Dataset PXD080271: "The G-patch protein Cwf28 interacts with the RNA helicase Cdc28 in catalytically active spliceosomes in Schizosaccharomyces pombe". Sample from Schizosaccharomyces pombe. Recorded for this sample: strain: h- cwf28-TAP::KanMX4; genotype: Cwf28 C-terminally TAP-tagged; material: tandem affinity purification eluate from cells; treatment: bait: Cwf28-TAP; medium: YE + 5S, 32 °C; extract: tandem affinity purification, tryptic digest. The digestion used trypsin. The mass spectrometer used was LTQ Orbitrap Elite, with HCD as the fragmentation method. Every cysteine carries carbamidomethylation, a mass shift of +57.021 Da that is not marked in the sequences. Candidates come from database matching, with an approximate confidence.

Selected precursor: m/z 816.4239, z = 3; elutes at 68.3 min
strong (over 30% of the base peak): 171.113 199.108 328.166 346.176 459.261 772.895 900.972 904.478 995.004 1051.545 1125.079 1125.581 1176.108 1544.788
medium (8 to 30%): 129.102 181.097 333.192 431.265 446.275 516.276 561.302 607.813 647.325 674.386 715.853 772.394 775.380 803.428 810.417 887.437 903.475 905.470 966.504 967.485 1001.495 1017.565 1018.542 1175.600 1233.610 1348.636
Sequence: PTFLGMGAKPVDSELTELDIWK (0.99)
Elemental formula: C112H175N25O34S
Monoisotopic mass: 2446.2454 Da
Share of listed intensity explained: 92%
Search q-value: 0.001
Protein match: Pre-mRNA-splicing factor cwf28 (cwf28, O43031)
Fragment ions: y1-18 (129.102), a2 (171.113), b2-18 (181.097), b2 (199.108), b3-18 (328.166), y2 (333.192), b3 (346.176), a4 (431.265), y3 (446.275), b4 (459.261), b5 (516.276), y4 (561.302), b12(2+) (607.813), b6 (647.325), y5 (674.386), b14(2+) (715.853), b15(2+) (772.394), y13(2+) (772.895), b8 (775.380), y6 (803.428), precursor-18(3+) (810.417), b17(2+) (887.437), y16(2+) (900.972), b9 (903.475), y7 (904.478), y18(2+) (995.004), b19(2+) (1001.495), y8 (1017.565), y19(2+) (1051.545), y20(2+) (1125.079), y20(2+) iso1 (1125.581), y21(2+) (1175.600), y21(2+) iso1 (1176.108), y13 (1544.788)